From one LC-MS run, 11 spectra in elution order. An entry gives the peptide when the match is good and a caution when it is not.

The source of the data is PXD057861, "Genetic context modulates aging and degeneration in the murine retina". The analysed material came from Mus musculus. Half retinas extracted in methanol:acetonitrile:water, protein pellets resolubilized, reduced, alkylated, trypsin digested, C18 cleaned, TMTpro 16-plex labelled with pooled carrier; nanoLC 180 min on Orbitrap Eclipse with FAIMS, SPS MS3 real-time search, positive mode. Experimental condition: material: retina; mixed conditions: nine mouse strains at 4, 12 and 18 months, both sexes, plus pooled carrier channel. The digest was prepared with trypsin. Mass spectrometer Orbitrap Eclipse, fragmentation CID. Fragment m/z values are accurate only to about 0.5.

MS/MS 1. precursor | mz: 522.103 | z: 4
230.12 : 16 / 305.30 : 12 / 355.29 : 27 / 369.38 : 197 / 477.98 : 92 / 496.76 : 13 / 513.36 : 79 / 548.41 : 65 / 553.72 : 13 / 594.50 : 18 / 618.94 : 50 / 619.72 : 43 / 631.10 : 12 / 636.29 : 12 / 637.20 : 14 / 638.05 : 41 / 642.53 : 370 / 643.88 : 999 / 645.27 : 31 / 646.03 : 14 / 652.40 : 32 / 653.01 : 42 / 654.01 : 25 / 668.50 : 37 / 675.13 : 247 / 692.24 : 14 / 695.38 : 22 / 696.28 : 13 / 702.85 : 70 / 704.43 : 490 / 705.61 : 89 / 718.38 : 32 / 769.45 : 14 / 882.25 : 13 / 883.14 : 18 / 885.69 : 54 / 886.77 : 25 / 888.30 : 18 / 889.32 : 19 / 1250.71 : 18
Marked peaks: 548.41 is y2; 675.13 is y7(2+); 369.38 is b1(2+)
Interpretation: (tmtpro)-K(tmtpro)PSALK(tmtpro)PK(tmtpro), probability 0.90

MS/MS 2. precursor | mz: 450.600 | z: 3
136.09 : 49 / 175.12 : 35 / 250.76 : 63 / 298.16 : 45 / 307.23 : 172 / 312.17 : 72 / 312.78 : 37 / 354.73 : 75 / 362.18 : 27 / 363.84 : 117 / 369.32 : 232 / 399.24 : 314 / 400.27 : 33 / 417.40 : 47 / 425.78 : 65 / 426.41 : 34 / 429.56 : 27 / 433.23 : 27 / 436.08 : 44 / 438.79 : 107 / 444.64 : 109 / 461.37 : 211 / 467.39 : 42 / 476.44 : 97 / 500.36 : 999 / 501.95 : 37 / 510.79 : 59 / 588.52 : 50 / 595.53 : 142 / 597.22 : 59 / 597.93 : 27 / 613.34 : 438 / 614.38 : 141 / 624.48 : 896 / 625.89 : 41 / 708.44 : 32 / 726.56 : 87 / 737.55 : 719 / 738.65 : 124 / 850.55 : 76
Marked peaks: 175.12 is y1; 312.17 is y2; 399.24 is y3; 500.36 is y4; 250.76 is y4(2+); 613.34 is y5; 307.23 is y5(2+); 726.56 is y6; 363.84 is y6(2+); 362.18 is b1; 461.37 is b2; 624.48 is b3; 737.55 is b4; 369.32 is b4(2+); 850.55 is b5; 425.78 is b5(2+); 476.44 is b6(2+); 588.52 is b8(2+); 708.44 is y6-18; 354.73 is y6-18(2+); 467.39 is b6-18(2+); 444.64 is prec-18(3+); 136.09 is imm Y; 400.27 is y3 iso1; 614.38 is y5 iso1; 738.65 is b4 iso1
Interpretation: (tmtpro)-GVYLLTSHR, probability 0.99

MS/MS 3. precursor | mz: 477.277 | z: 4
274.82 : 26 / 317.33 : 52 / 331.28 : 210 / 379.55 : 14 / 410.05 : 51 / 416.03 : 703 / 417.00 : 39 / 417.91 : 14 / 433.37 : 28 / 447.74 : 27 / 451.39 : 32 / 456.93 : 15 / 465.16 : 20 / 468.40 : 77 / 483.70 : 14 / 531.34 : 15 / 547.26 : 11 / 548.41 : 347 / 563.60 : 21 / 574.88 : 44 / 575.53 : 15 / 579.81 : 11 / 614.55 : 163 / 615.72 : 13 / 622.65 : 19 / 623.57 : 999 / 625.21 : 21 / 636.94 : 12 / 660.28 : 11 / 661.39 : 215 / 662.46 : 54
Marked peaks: 574.88 is y7(2+); 623.57 is y8(2+); 416.03 is y8(3+); 433.37 is b1; 548.41 is b2; 661.39 is b3; 331.28 is b3(2+); 614.55 is y8-18(2+); 662.46 is b3 iso1
Interpretation: (tmtpro)-QDLPSLDEK(tmtpro)PR, probability 0.99

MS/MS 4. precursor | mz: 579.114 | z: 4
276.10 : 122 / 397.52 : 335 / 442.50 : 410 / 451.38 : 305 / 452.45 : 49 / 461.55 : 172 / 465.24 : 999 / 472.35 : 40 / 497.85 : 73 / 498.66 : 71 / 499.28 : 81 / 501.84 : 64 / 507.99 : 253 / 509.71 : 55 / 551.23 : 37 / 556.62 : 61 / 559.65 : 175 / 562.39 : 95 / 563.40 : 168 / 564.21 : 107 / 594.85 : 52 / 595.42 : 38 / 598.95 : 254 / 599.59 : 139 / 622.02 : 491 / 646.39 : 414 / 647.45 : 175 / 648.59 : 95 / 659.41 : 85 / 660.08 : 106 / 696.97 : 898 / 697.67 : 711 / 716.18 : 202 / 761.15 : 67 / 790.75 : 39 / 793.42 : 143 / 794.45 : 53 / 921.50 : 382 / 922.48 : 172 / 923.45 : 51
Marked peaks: 451.38 is y1; 442.50 is y2(2+); 563.40 is y4(2+); 598.95 is y5(2+); 696.97 is y7(2+); 465.24 is y7(3+); 761.15 is y8(2+); 507.99 is y8(3+); 646.39 is b3; 793.42 is b4; 921.50 is b5; 461.55 is b5(2+); 509.71 is b6(2+); 559.65 is b7(2+); 594.85 is b8(2+); 659.41 is b9(2+); 716.18 is b10(2+); 452.45 is y1 iso1; 647.45 is b3 iso1; 794.45 is b4 iso1; 922.48 is b5 iso1
Interpretation: (tmtpro)-DLLFQPVAELK(tmtpro)K(tmtpro), probability 0.99

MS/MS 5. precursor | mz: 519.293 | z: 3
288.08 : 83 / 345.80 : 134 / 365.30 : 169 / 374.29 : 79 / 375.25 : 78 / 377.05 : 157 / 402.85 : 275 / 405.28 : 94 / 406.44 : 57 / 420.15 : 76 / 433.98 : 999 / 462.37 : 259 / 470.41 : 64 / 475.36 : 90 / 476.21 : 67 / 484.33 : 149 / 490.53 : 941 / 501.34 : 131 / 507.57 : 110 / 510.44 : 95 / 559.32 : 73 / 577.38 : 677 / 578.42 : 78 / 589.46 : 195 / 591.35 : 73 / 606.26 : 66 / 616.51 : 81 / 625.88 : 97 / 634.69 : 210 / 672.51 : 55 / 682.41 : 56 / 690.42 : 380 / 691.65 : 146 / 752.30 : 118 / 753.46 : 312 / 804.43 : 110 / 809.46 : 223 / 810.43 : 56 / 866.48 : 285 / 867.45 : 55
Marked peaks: 288.08 is y2; 462.37 is y4; 577.38 is y5; 690.42 is y6; 345.80 is y6(2+); 606.26 is b3; 753.46 is b4; 866.48 is b5; 433.98 is b5(2+); 490.53 is b6(2+); 591.35 is b8(2+); 559.32 is y5-18; 625.88 is b9-18(2+); 682.41 is b10-18(2+); 867.45 is b5 iso1
Interpretation: (tmtpro)-SVDFLLDSSLR, probability 0.99

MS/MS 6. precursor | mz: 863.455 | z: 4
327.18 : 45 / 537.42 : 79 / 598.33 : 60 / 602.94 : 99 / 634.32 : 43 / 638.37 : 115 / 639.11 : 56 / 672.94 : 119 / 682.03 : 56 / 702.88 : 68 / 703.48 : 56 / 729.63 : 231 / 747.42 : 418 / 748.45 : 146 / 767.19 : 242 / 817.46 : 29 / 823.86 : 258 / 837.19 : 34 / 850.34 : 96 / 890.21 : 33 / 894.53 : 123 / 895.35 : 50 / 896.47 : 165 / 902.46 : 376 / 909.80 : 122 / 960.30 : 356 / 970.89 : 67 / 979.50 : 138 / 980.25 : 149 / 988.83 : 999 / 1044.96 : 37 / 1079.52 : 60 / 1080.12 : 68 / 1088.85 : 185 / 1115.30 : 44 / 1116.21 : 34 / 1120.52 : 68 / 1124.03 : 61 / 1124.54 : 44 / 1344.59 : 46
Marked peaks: 1120.52 is y11; 702.88 is y13(2+); 823.86 is y15(2+); 909.80 is y17(2+); 988.83 is y19(2+); 1044.96 is y20(2+); 1124.03 is y22(2+); 902.46 is y26(3+); 634.32 is b3; 747.42 is b4; 602.94 is b8(2+); 638.37 is b9(2+); 979.50 is y19-18(2+); 1115.30 is y22-18(2+); 1344.59 is b10-18; 894.53 is b15-18(2+); 729.63 is b4-18 or b11-18(2+); 767.19 is y14(2+) or b12(2+); 850.34 is y16-18(2+) or y16-17(2+); 896.47 is y26-18(3+) or y26-17(3+); 960.30 is y18(2+) or b16(2+); 1088.85 is y21(2+) or b18-18(2+); 748.45 is b4 iso1
Interpretation: (tmtpro)-SELLPNDMASLGTTALQFHPAGPLQTPSPR, probability 0.90

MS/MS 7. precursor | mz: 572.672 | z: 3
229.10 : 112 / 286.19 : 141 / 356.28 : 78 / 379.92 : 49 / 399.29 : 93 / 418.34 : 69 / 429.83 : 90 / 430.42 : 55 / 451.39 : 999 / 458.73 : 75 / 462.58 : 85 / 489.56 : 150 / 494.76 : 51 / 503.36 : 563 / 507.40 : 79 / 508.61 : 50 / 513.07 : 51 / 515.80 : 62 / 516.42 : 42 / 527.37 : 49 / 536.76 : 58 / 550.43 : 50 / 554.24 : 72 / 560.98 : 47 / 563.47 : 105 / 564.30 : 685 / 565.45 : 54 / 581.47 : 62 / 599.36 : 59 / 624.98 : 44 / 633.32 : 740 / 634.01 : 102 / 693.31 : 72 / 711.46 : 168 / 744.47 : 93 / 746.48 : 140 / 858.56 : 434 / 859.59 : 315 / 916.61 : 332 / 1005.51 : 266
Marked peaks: 451.39 is y1; 564.30 is y2; 711.46 is y3; 356.28 is y3(2+); 858.56 is y4; 581.47 is b2; 744.47 is b3; 1005.51 is b5; 503.36 is b5(2+); 633.32 is b7(2+); 563.47 is b2-18; 429.83 is y4(2+) or b4(2+); 565.45 is y2 iso1
Interpretation: (tmtpro)-YLYNFFLK(tmtpro), probability 0.99

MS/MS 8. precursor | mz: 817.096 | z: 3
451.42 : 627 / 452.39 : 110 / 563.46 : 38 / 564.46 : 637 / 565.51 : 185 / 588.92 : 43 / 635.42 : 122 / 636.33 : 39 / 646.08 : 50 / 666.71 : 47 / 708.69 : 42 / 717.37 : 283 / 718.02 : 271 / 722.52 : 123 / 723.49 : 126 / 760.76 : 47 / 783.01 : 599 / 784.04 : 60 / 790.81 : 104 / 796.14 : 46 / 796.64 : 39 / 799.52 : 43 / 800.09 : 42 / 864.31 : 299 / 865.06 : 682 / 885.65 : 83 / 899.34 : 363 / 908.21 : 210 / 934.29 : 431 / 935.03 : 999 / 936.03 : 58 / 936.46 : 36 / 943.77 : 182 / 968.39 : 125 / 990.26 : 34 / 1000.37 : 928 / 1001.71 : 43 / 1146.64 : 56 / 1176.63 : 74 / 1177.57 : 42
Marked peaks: 451.42 is y1; 564.46 is y2; 635.42 is y3; 722.52 is y4; 885.65 is y5; 723.49 is b3; 1176.63 is b7; 588.92 is b7(2+); 717.37 is b9(2+); 783.01 is b10(2+); 908.21 is b12(2+); 943.77 is b13(2+); 1000.37 is b14(2+); 864.31 is y12(2+) or b11(2+); 452.39 is y1 iso1; 565.51 is y2 iso1; 636.33 is y3 iso1; 1177.57 is b7 iso1
Interpretation: (tmtpro)-WMTPENIQEMYSAIK(tmtpro), probability 0.99

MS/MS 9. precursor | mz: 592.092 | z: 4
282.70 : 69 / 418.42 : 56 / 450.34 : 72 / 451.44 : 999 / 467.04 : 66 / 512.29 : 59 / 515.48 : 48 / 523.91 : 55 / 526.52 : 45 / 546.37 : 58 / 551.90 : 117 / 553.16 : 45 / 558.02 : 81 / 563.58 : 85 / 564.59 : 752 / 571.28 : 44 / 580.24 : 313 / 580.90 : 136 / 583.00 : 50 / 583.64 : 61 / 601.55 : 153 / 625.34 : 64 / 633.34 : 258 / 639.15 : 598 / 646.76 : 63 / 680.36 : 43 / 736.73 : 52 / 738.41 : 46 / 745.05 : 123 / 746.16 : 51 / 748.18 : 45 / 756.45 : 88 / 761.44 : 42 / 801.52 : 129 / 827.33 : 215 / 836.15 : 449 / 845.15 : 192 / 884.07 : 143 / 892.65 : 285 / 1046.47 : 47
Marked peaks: 451.44 is y1; 564.59 is y2; 418.42 is b1; 761.44 is b4; 580.24 is b8(2+); 745.05 is b11(2+); 801.52 is b12(2+); 845.15 is b13(2+); 836.15 is b13-18(2+); 892.65 is b14-18(2+)
Interpretation: (tmtpro)-LLDDNGNIAEELSILK(tmtpro), probability 0.90

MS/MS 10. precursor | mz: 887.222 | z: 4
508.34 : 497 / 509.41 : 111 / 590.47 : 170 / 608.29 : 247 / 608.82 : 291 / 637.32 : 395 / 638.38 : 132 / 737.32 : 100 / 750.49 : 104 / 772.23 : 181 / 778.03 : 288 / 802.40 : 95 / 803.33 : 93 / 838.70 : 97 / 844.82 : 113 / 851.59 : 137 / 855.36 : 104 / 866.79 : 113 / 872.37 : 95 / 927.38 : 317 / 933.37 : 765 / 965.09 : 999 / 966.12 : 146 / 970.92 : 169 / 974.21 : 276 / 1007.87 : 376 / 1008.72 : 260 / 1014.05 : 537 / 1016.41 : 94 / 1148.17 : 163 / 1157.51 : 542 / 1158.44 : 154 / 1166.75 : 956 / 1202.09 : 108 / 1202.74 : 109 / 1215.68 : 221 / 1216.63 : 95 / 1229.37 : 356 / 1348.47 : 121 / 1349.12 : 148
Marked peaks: 508.34 is y2; 637.32 is y3; 750.49 is y4; 851.59 is y5; 974.21 is y14(2+); 778.03 is y18(3+); 1202.09 is y19(2+); 590.47 is b3; 802.40 is b5; 1016.41 is b7; 1348.47 is b22(2+); 608.29 is y8(2+) or b9(2+); 1215.68 is y8 or b9; 509.41 is y2 iso1; 638.38 is y3 iso1
Interpretation: (tmtpro)-GDIPDLTQAPSSLMETLEQHLNTLEGK(tmtpro), probability 0.99

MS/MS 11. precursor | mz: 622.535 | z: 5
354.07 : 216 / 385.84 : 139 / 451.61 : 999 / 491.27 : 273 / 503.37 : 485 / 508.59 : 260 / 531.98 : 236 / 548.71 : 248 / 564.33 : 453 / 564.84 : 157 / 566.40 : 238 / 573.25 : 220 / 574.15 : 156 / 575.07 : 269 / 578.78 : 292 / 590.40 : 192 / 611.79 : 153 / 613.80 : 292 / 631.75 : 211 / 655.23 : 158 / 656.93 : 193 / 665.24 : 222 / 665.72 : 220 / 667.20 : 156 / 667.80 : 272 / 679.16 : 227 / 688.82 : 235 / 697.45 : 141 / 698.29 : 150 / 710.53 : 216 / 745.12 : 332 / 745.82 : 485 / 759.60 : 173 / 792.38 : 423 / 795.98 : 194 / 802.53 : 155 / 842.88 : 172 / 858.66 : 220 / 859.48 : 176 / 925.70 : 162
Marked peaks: 451.61 is y1; 564.33 is y2; 745.12 is y9(2+); 858.66 is b15-18(2+)
Interpretation: (tmtpro)-ATGATQQDANASSLLDIYSFWLK(tmtpro), probability 0.60